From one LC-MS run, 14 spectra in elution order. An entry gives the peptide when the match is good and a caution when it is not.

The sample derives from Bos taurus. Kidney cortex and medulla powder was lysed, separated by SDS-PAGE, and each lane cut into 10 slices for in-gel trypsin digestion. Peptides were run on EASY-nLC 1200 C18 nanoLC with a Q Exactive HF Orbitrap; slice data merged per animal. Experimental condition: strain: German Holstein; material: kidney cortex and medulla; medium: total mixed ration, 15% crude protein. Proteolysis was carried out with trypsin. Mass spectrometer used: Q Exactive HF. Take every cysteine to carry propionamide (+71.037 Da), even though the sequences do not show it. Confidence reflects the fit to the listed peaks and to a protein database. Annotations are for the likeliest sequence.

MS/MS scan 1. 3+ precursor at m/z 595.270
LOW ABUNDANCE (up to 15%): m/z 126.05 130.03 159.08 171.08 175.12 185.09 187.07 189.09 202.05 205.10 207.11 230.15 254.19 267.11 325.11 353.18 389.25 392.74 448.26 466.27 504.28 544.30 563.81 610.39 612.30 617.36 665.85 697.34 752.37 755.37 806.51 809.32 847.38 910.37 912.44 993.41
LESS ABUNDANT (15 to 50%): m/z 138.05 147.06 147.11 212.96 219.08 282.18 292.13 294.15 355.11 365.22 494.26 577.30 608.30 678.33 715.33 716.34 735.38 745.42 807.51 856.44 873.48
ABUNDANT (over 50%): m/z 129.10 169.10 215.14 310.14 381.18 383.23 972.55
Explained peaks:
147.11	y1
294.15	y2
494.26	y4
608.30	y5
755.37	y6
612.30	y10++
697.34	y12++
129.10	y1-H2O
230.15	y2-CH4SO
809.32	b7-H2O
910.37	b8-H2O
189.09	a2
Peptide matches:
* ESCGIHETTFNSIM(ox)K, 90%
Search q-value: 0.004 | Observed mass: 1782.788 Da

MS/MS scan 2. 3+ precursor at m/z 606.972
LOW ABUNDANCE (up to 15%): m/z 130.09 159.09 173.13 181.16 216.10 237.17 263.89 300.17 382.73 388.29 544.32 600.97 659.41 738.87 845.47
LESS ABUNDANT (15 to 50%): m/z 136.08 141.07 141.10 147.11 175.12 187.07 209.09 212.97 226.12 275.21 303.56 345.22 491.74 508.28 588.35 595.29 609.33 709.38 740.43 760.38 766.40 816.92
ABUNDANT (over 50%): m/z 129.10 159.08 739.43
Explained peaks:
147.11	y1
275.21	y2
388.29	y3
659.41	y6
845.47	y8
709.38	y13++
766.40	y14++
816.92	y15++
187.07	b2
129.10	y1-H2O
130.09	y1-NH3
159.08	a2
600.97	parent-H2O+++
Peptide matches:
* DATNDQ(deam)VTKDAAEAIKK, 80%
* DATN(deam)DQVTKDAAEAIKK, 10%
Positional isomers that this scan does not fully resolve.
Source protein: Isocitrate dehydrogenase [NADP] cytoplasmic (IDH1, Q9XSG3) | Protein positions: 50-66 | Organism: Bos taurus | Observed mass: 1817.894 Da

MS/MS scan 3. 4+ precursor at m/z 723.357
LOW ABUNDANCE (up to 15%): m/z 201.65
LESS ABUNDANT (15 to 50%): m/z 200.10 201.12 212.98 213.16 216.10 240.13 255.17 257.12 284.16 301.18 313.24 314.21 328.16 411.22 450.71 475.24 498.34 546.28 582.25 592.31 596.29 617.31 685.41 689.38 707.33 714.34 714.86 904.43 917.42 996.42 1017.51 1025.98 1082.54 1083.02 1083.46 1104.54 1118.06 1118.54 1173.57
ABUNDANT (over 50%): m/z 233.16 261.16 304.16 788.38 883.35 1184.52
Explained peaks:
475.24	y3
546.28	y4
617.31	y5
788.38	y7
917.42	y8
1025.98	y19++
1082.54	y20++
1118.06	y21++
201.12	b2
714.34	y6-NH3
450.71	y8-NH3++
1173.57	y22-NH3++
240.13	b3-H2O
216.10	internal SGA
257.12	internal GAQ
328.16	internal QAQ
Peptide matches:
* LSGAQAQALGLVN(deam)HAVAQNEEGNAAYHR, 35%
* LSGAQAQALGLVNHAVAQN(deam)EEGNAAYHR, 30%
* LSGAQAQALGLVNHAVAQ(deam)NEEGNAAYHR, 20%
Positional isomers that this scan does not fully resolve.
Source protein: Enoyl-CoA hydratase domain-containing protein 2, mitochondrial (ECHDC2, Q2TBT3) | Protein positions: 200-227 | Organism: Bos taurus | Observed mass: 2889.399 Da

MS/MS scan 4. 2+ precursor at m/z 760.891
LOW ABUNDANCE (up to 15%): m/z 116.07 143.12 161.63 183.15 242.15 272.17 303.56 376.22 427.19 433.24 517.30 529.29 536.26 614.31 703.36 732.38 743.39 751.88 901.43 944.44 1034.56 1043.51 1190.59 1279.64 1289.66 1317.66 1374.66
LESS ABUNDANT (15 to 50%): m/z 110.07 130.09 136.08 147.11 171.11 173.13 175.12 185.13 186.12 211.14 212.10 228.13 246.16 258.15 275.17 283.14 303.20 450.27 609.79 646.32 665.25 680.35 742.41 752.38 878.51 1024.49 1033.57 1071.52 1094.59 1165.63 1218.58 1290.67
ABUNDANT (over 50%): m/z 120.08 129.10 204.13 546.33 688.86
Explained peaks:
147.11	y1
204.13	y2
303.20	y3
450.27	y4
1094.59	y10
1165.63	y11
1279.64	y12
688.86	y13++
732.38	y14++
427.19	b5
665.25	b7
1071.52	b11
1218.58	b12
1317.66	b13
1374.66	b14
129.10	y1-H2O
130.09	y1-NH3
186.12	y2-H2O
433.24	y4-NH3
680.35	y13-NH3++
1043.51	a11
751.88	parent-H2O++
752.38	parent-NH3++
183.15	internal PL-CO
211.14	internal PL
212.10	internal PN
283.14	internal PNA
120.08	immonium F
Peptide matches:
* GSPNASEPPLVFVGK + a sodium ion in place of a proton (+21.982 Da) (site open), 90%
Source protein: Cytosol aminopeptidase (LAP3, P00727) | Protein positions: 268-282 | Organism: Bos taurus | Observed mass: 1519.767 Da

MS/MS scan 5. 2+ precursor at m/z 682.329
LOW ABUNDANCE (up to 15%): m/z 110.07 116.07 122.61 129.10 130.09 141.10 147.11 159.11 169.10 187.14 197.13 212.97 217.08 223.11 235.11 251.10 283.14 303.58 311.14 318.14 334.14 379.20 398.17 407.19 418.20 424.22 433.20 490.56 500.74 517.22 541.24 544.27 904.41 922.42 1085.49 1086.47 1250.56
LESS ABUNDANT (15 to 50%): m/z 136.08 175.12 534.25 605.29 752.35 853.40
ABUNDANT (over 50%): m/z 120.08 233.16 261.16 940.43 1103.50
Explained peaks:
175.12	y1
433.20	y3
534.25	y4
605.29	y5
752.35	y6
853.40	y7
940.43	y8
1103.50	y9
1250.56	y10
261.16	b2
424.22	b3
517.22	y4-NH3
418.20	y7-H2O++
922.42	y8-H2O
1085.49	y9-H2O
1086.47	y9-NH3
233.16	a2
223.11	internal YS-CO
251.10	internal YS
283.14	internal FY-CO
311.14	internal FY
398.17	internal FYS
120.08	immonium F
136.08	immonium Y
Peptide matches:
* LFYSTFATE(me)DR, 80%
* LFYSTFATED(me)R, 5%
Positional isomers that this scan does not fully resolve.
Source protein: Enoyl-CoA hydratase, mitochondrial (ECHS1, Q58DM8) | Protein positions: 262-272 | Organism: Bos taurus | Observed mass: 1362.643 Da

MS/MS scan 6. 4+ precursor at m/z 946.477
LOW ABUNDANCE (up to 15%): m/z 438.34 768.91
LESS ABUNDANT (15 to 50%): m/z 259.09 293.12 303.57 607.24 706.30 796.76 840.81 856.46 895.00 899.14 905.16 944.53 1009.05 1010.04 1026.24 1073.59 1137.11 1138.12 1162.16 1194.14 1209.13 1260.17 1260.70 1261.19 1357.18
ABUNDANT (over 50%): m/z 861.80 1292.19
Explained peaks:
895.00	y15++
944.53	y16++
1009.05	y17++
1137.11	y19++
1194.14	y20++
1292.19	y22++
861.80	y22+++
607.24	b5
706.30	b6
259.09	internal EE
293.12	internal EY
Peptide matches:
* GQEEYVLSYEPVNQQEVNYTRPVIILGPM(ox)KDR as its M+2 isotope, 85%
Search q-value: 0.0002 | Source protein: Disks large homolog 1 (DLG1, A0A3Q1MC76) | Protein positions: 718-749 | Organism: Bos taurus | Observed mass: 3781.879 Da (M+2 peak)

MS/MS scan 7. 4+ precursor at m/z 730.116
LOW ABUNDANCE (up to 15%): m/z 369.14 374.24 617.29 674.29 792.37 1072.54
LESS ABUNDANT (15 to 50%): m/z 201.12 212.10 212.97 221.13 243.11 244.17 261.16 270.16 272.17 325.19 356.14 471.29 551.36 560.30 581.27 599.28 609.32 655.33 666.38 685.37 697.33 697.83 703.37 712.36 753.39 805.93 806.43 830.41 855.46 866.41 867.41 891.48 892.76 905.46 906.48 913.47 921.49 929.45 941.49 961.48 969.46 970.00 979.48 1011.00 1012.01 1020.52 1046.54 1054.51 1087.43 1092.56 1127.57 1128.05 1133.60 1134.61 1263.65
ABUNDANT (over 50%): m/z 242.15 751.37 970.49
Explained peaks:
261.16	y2
374.24	y3
1263.65	y10
805.93	y13++
855.46	y14++
941.49	y16++
970.00	y17++
1020.52	y18++
655.33	b6
712.36	b7
961.48	y17-NH3++
1012.01	y18-NH3++
806.43	y13++ 13C
Peptide matches:
* VNQELAGYTGGDVSFLKEDFELQLNK as its M+3 isotope, 70%
* VN(deam)QELAGYTGGDVSFLKEDFELQLNK as its M+2 isotope, 15%
Deamidation and a 13C precursor both add about 1 Da.
Source protein: Sorting and assembly machinery component 50 homolog (SAMM50, Q2HJ55) | Protein positions: 281-306 | Organism: Bos taurus | Observed mass: 2916.435 Da (M+3 peak)

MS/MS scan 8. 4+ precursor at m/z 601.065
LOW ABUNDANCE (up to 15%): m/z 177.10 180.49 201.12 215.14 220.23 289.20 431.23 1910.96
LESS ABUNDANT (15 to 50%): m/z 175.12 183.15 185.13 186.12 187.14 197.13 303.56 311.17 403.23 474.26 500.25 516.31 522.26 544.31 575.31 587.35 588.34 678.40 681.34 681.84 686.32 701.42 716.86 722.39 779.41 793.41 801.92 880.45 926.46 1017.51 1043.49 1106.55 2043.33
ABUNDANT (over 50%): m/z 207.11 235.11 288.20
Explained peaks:
175.12	y1
678.40	y6
793.41	y7
880.45	y8
1017.51	y9
681.34	y13++
716.86	y14++
801.92	y16++
215.14	b2
500.25	y9-H2O++
197.13	b2-H2O
187.14	a2
681.84	y13++ 13C
Peptide matches:
* ITEGDAVIGIASSGLHSN(deam)GFSLVR, 90%
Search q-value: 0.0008 | Source protein: Trifunctional purine biosynthetic protein adenosine-3 (GART, Q59A32) | Protein positions: 605-628 | Organism: Bos taurus | Observed mass: 2400.231 Da

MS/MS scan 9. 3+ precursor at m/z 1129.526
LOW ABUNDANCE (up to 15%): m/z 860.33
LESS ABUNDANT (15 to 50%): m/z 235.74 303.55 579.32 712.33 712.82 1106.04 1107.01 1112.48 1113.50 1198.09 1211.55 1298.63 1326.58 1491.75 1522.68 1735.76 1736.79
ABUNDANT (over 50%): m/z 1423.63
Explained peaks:
579.32	y4
1112.48	y9
1211.55	y10
1326.58	y11
1423.63	y12
712.33	y12++
1735.76	y15
1198.09	y21++
712.82	y12++ 13C
Peptide matches:
* NLNSDMDSILASLKM(ox)PSQPDVSSDEDIQYR as its M+2 isotope, 45%
* NLNSDM(ox)DSILASLKMPSQPDVSSDEDIQYR as its M+2 isotope, 15%
Positional isomers that this scan does not fully resolve.
Observed mass: 3385.556 Da (M+2 peak)

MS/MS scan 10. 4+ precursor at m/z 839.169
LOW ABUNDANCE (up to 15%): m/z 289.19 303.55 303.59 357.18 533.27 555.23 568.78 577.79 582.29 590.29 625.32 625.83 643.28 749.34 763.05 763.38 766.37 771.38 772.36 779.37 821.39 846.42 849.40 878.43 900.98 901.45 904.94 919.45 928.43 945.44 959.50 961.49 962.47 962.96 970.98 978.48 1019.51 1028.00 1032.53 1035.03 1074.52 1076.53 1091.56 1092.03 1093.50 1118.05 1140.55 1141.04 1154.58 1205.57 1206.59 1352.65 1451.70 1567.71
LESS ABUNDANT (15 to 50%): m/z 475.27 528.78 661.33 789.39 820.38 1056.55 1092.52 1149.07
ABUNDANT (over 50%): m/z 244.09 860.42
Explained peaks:
289.19	y3
475.27	y4
590.29	y5
661.33	y6
789.39	y7
860.42	y8
959.50	y9
1056.55	y10
528.78	y10++
244.09	b2
357.18	b3
1205.57	b10
1352.65	b11
1451.70	b12
904.94	b15++
978.48	b16++
1035.03	b17++
1092.03	b18++
1149.07	b19++
766.37	b19+++
771.38	y7-H2O
772.36	y7-NH3
821.39	y15-NH3++
1140.55	b19-NH3++
582.29	internal PVAQAD
Peptide matches:
* DQLSEDEKFLFVDKNFINNPVAQADWAAK as its M+1 isotope, 98%
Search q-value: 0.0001 | Source protein: Myosin-11 (MYH11, A0A3Q1LWN6) | Protein positions: 5-33 | Organism: Bos taurus | Observed mass: 3352.647 Da (M+1 peak)

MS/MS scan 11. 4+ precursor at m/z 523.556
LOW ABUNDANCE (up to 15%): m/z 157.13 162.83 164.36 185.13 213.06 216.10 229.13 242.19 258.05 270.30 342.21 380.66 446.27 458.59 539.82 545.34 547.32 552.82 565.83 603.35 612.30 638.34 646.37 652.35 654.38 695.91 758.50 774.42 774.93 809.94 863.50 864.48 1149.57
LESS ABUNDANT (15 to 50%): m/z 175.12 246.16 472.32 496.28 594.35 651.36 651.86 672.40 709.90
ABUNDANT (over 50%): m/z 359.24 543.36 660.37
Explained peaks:
175.12	y1
246.16	y2
359.24	y3
472.32	y4
543.36	y5
672.40	y6
242.19	b2
863.50	b7
496.28	b8++
552.82	b9++
603.35	b10++
660.37	b11++
709.90	b12++
774.42	b13++
809.94	b14++
229.13	y2-NH3
342.21	y3-NH3
594.35	b10-H2O++
651.36	b11-H2O++
651.86	b11-NH3++
157.13	internal AI-CO
185.13	internal AI
216.10	internal TN
Peptide matches:
* KLEEIIHQITNVEAIIAR as its M+1 isotope, 99%
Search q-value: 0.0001 | Source protein: Rab3 GTPase-activating protein catalytic subunit (RAB3GAP1, A0A3Q1MFP2) | Protein positions: 829-846 | Organism: Bos taurus | Observed mass: 2090.195 Da (M+1 peak)

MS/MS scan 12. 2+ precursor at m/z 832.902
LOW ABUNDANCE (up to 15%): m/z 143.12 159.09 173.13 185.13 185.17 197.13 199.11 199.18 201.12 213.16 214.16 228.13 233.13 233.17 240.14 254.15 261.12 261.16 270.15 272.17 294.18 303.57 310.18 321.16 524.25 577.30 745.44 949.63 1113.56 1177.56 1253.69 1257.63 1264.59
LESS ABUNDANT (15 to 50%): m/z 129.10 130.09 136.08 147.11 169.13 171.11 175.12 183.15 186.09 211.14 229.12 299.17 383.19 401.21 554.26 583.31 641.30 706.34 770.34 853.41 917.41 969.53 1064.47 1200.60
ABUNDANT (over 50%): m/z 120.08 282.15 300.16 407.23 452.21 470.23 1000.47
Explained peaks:
147.11	y1
310.18	y2
407.23	y3
554.26	y4
641.30	y5
770.34	y6
917.41	y7
1064.47	y8
1177.56	y9
1264.59	y10
229.12	b2
300.16	b3
401.21	b4
129.10	y1-H2O
130.09	y1-NH3
577.30	y5-CH4SO
706.34	y6-CH4SO
853.41	y7-CH4SO
1000.47	y8-CH4SO
1113.56	y9-CH4SO
1200.60	y10-CH4SO
282.15	b3-H2O
383.19	b4-H2O
470.23	b5-H2O
583.31	b6-H2O
201.12	a2
233.13	internal PY-CO
233.17	internal IF-CO
261.12	internal PY
261.16	internal IF
120.08	immonium F
136.08	immonium Y
Peptide matches:
* (fo)-ISATSIFFESM(ox)PYK, 90%
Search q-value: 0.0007 | Observed mass: 1663.789 Da

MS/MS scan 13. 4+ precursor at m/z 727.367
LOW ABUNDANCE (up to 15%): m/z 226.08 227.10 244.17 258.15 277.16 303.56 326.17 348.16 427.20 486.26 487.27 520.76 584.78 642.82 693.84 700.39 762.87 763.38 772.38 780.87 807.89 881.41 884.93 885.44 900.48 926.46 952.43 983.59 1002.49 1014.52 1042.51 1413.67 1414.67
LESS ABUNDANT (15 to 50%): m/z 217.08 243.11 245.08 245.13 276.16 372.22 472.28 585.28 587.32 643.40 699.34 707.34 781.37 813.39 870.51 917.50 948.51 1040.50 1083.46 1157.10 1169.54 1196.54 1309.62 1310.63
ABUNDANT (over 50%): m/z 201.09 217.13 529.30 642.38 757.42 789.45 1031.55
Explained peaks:
276.16	y2
472.28	y4
529.30	y5
642.38	y6
789.45	y7
917.50	y8
1031.55	y9
1157.10	y20++
201.09	b2
348.16	b3
258.15	y2-H2O
900.48	y8-NH3
1014.52	y9-NH3
427.20	b4-H2O
807.89	b14-NH3++
326.17	internal PEV
Peptide matches:
* EAFPFPEVSRDELNEINQFLGPVEK as its M+2 isotope, 85%
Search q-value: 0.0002 | Source protein: Complex I assembly factor ACAD9, mitochondrial (ACAD9, A0A3Q1MP25) | Protein positions: 51-75 | Organism: Bos taurus | Observed mass: 2905.439 Da (M+2 peak)

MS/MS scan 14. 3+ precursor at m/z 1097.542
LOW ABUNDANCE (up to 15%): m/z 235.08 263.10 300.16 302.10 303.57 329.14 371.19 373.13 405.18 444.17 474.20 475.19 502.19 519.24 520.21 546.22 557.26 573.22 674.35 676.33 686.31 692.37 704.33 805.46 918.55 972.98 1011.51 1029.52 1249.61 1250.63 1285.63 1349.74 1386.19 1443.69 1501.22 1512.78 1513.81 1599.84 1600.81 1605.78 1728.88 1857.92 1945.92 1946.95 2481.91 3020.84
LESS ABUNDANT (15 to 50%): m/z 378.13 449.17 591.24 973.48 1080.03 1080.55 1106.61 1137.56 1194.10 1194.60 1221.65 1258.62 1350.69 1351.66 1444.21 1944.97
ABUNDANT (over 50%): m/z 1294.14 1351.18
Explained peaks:
692.37	y5
805.46	y6
918.55	y7
1106.61	y9
1221.65	y10
1349.74	y11
1512.78	y12
1599.84	y13
1728.88	y14
1857.92	y15
1944.97	y16
972.98	y16++
1029.52	y17++
1080.03	y18++
1137.56	y19++
1194.10	y20++
1258.62	y21++
1294.14	y22++
1350.69	y23++
1386.19	y24++
1501.22	y26++
405.18	b4
520.21	b5
591.24	b6
704.33	b7
1249.61	y21-H2O++
1285.63	y22-NH3++
502.19	b5-H2O
573.22	b6-H2O
686.31	b7-H2O
676.33	a7
263.10	internal FD
300.16	internal DAI
302.10	internal DDA
378.13	internal FDD
973.48	y16++ 13C
1194.60	y20++ 13C
Peptide matches:
* AAFDDAIAELDTLSEESYKDSTLIM(diox)QLLR, 85%
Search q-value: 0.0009 | Source protein: 14-3-3 protein epsilon (YWHAE, P62261) | Protein positions: 197-225 | Organism: Bos taurus | Observed mass: 3289.604 Da